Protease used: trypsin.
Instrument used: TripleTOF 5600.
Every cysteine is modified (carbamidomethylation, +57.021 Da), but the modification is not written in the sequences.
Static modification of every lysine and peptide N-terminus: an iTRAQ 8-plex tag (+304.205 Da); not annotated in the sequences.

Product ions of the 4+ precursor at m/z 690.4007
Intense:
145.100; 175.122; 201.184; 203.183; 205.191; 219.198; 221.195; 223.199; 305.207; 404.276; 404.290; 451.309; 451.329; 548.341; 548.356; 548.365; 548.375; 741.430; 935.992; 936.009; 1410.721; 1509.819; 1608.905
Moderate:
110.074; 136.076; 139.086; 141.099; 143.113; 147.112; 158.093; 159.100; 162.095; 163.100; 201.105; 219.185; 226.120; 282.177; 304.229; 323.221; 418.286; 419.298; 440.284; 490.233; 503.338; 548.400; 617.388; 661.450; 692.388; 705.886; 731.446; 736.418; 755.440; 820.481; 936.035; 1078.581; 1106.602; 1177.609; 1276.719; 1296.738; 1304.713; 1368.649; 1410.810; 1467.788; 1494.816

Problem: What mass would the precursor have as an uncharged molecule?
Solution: It comes to 2757.574 Da, via (m/z − 1.00728) × 4.

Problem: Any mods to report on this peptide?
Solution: No, none to report.

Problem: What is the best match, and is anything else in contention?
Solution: VVNNSPRPQNVVFDVQIPK
How sure: very high, 99%
Other possibilities: none

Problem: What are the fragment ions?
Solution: b1 at 404.276, y2 at 548.375, b3 at 617.388, y3 at 661.450, b10(2+) at 705.886, b4 at 731.446, b11(2+) at 755.440, b14(2+) at 936.009, b9 at 1296.738, b11 at 1509.819, b12 at 1608.905

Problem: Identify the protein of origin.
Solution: Inter-alpha-trypsin inhibitor heavy chain 2 (ITIH2, A0ABI7Y5K4), residues 94 to 112.